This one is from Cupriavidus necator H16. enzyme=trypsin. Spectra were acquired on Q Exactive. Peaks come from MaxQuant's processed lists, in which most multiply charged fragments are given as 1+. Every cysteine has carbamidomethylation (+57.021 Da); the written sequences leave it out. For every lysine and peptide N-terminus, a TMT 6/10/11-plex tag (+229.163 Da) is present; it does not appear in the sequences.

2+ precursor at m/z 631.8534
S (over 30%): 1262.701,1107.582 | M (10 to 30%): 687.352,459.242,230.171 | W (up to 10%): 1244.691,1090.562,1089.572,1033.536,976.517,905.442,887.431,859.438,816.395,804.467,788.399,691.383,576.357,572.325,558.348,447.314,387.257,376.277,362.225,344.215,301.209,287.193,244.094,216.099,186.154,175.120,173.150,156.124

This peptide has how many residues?
It contains 8 residues.

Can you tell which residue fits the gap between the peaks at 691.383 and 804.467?
A residue mass of 113.084, that of leucine or isoleucine (L/I), matches the observed gap of 113.084.

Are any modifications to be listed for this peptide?
No, there is none to report.

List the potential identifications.
1) GGDLDEAK: confident

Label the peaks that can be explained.
- 1262.701: prec
- 230.171: whole tag
- 459.242: b3
- 687.352: b5
- 576.357: y3
- 376.277: y1
- 816.395: b6
- 447.314: y2
- 804.467: y5
- 887.431: b7
- 691.383: y4
- 287.193: b1
- 788.399: a6
- 572.325: b4
- 344.215: b2
- 558.348: y3-H2O
- 976.517: y7
- 859.438: a7

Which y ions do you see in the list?
y1, y2, y3, y4, y5 and y7.